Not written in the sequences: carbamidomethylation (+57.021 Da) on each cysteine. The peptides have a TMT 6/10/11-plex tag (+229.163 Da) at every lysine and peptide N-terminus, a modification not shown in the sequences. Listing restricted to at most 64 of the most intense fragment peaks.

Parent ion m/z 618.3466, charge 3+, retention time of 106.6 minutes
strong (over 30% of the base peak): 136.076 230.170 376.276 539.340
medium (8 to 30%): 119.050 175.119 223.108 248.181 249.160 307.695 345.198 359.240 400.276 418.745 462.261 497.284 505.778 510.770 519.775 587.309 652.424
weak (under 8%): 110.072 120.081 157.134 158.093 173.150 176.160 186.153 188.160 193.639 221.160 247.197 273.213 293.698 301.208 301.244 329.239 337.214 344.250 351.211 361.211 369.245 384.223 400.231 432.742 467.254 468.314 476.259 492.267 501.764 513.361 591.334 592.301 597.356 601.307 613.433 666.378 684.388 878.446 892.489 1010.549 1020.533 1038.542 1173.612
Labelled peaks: 136.076 is immonium Y, 193.639 is b1^2, 230.170 is intact tag, 307.695 is b3^2, 351.211 is b4^2, 376.276 is y1, 432.742 is b5^2, 467.254 is b6-H2O^2, 468.314 is b2-NH3, 476.259 is b6^2, 510.770 is b7-H2O^2, 519.775 is b7^2, 539.340 is y2, 592.301 is b8-H2O^2, 597.356 is b3-NH3, 601.307 is b8^2, 652.424 is y3, 684.388 is b4-NH3, 1010.549 is a7, 1020.533 is b7-H2O, 1038.542 is b7
Peptide: RVESYSSYIYK
Confidence in the match: secure
Formula: C80[13C]8H135N17[15N]2O24; Theoretical neutral mass: 1852.0136 Da; Precursor mass error: +2.3 ppm; Matched intensity: 59%; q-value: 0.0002

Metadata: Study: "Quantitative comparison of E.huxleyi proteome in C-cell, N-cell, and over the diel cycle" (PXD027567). The analysed material came from Emiliania huxleyi. Proteolytic enzyme: trypsin. The instrument was Q Exactive HF, and the fragmentation method was HCD.